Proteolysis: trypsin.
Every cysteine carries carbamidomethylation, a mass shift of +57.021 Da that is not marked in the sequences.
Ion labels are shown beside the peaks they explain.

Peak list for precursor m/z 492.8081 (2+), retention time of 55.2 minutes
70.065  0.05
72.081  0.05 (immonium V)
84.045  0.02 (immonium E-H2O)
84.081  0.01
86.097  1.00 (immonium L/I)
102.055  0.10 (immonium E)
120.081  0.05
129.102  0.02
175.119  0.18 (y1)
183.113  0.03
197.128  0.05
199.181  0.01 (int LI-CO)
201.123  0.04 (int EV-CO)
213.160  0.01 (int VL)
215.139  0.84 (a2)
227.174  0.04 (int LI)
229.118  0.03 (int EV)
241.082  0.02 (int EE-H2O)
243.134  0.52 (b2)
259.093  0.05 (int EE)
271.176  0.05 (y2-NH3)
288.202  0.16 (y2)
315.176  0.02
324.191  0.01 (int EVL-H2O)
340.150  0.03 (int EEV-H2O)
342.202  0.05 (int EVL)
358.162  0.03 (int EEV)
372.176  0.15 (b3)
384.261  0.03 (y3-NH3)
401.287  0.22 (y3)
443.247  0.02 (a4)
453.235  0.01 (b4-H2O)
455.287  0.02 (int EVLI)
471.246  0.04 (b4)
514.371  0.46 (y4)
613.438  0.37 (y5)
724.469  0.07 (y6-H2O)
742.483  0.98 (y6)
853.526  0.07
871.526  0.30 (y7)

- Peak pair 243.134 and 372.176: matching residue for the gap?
  The gap is 129.042, which matches glutamate (E), residue mass 129.043.

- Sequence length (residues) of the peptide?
  The peptide is 8 residues long.

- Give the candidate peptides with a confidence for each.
  LEEVLILR (secure)

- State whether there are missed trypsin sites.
  No site was missed.